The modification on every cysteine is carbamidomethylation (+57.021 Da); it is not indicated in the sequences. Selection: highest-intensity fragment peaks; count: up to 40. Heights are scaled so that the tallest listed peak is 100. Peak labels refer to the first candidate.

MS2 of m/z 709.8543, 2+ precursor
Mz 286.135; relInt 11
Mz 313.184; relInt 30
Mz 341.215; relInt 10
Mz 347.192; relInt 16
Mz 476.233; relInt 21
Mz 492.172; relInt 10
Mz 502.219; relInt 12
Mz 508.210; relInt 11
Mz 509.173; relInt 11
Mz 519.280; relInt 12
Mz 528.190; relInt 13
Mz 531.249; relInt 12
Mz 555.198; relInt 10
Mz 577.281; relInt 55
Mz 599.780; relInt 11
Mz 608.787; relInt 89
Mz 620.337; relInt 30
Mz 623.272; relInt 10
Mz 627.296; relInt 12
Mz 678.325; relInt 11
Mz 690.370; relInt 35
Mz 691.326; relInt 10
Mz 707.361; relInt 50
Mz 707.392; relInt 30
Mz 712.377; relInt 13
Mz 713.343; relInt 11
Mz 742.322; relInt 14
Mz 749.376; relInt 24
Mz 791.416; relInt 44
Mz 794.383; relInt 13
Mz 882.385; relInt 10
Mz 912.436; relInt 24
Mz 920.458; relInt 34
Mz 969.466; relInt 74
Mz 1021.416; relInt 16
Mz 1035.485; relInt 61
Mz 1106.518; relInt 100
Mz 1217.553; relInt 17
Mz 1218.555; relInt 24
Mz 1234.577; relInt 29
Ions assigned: 347.192 = y3 +AEK | 476.233 = y4 +E | 577.281 = y5 +T | 690.370 = y6 +L | 791.416 = y7 +T | 920.458 = y8 +E | 1035.485 = y9 +D | 1106.518 = y10 +A | 1234.577 = y11 +Q | 313.184 = b3 +AIQ | 1217.553 = y11-NH3 | 608.787 = y11-H2O(2+) | 1218.555 = y11-NH3 M+1
Hits:
1. AIQADETLTEAEK [very high]
Monoisotopic mass: 1417.6937 Da
Mass error: +0.3 ppm
Intensity explained: 54%
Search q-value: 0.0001
Neutral mass: 1417.694 Da
Order not fixed by the main ion series: A1-I2, A11-K13
Looks chimeric with: STDFGYETTTAAR (2+, m/z 710.32): 620.337 = y6 | 749.376 = y7 | 912.436 = y8 | 969.466 = y9

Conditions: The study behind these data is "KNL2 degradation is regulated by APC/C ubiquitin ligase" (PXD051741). Taxonomy: Arabidopsis thaliana. Experimental condition: extract: IgG bead affinity purification, in-gel tryptic digest. Protease: trypsin. Which instrument? maXis.